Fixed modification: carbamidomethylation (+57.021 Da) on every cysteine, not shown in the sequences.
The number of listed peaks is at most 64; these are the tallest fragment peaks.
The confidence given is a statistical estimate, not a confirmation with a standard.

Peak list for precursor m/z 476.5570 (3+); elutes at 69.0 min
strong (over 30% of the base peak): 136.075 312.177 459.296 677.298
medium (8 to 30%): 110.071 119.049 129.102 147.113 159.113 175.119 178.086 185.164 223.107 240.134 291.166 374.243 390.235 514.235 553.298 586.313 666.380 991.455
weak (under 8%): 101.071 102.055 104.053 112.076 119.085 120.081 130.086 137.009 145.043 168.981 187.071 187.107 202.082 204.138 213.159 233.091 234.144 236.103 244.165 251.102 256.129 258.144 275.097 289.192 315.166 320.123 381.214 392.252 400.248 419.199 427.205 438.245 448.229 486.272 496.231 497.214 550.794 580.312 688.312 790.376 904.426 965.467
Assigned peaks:
ion	m/z
y1	175.119
y2	312.177
y3	427.205
y4	514.235
y5	677.298
y6	790.376
y7	904.426
y8	991.455
y8 2+	496.231
b2	251.102
b2-H2O	233.091
b3-H2O	320.123
a2	223.107
SV-CO internal	159.113
SV internal	187.107
SN internal	202.082
SNI internal	315.166
immonium H	110.071
immonium Y	136.075
Best hit: YSSVSNIYSDHR, probability 99%
Molecular formula: C61H90N18O22
Monoisotopic mass: 1426.6477 Da
Mass error: +1.0 ppm
Share of listed intensity explained: 49%
Bonds covered: 9 of 11
Measured neutral mass: 1426.649 Da

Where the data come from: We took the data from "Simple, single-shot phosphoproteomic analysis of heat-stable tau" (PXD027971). Organisms in this study: Macaca mulatta and Rattus norvegicus. Sample conditions: material: dorsolateral prefrontal cortex; time: 15.5 years of age; age group: young; extract: heat-stable fraction, total lysate (unenriched). Protease for the digest: trypsin. The instrument in this experiment was Q Exactive.